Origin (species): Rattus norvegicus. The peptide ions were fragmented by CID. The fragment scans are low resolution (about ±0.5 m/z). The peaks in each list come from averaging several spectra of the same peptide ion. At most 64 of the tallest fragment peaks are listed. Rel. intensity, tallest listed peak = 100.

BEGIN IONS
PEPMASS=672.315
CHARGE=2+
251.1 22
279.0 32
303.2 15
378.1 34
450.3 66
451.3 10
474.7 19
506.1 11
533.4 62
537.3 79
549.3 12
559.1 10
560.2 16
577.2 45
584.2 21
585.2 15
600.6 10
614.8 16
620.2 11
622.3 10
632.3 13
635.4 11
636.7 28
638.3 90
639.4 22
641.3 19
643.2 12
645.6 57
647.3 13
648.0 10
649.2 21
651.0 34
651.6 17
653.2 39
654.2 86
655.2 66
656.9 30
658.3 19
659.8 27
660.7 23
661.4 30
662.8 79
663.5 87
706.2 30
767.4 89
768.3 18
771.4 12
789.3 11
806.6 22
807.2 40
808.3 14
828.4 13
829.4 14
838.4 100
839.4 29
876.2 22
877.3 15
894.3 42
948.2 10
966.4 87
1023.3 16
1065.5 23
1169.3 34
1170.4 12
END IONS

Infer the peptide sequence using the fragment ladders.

Precursor m/z 672.315, charge 2+, neutral mass 1342.615 Da.

y ions: C-terminus first, starting mass water plus a proton (19.018):
y2 303.2: +284.2 = a gap (could be F + H, or H + M(+15.99), or K/Q + R, in either order)
y3 450.3: +147.1 = F
y4 537.3: +87.0 = S
y5 638.3: +101.0 = T
y6 767.4: +129.1 = E
y7 838.4: +71.0 = A
y8 966.4: +128.0 = K/Q
y9 1065.5: +99.1 = V
Interval from the last y ion to the full peptide (MH+): 278.1 = a gap (could be D + Y, or F + M, or M + M(+15.99), in either order)

The b-ion series, read from the N-terminus, with a start of 1.007 (one proton):
b2 279.0: +278.0 = a gap (could be D + Y, or F + M, or M + M(+15.99), in either order)
b3 378.1: +99.1 = V
b4 506.1: +128.0 = K/Q
b5 577.2: +71.1 = A
b6 706.2: +129.0 = E
b7 807.2: +101.0 = T
b8 894.3: +87.1 = S
Delta (MH+ - H2O - last b): 431.3 = a gap, left open

From these steps alone: [278.0 Da]V(K/Q)AETSF[284.2 Da].

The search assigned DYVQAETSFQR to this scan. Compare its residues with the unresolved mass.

The gap of 278.0 is DY, calculated 278.090.
The gap of 284.2 is QR, calculated 284.160.
Peptide mass: 1342.615 Da (calculated).

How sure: confident
Assignments: {"y2": 303.2, "y3": 450.3, "y4": 537.3, "y5": 638.3, "y6": 767.4, "y7": 838.4, "y8": 966.4, "y9": 1065.5, "y9²⁺": 533.4, "y10²⁺": 614.8, "b2": 279.0, "b3": 378.1, "b4": 506.1, "b5": 577.2, "b6": 706.2, "b7": 807.2, "b8": 894.3, "b5-H2O": 559.1, "b5-NH3": 560.2, "b7-H2O": 789.3, "b9-H2O": 1023.3, "a2": 251.1, "p-H2O²⁺": 663.5, "y3 M+1": 451.3, "y5 M+1": 639.4, "y6 M+1": 768.3, "b7 M+1": 808.3, "y7 M+1": 839.4}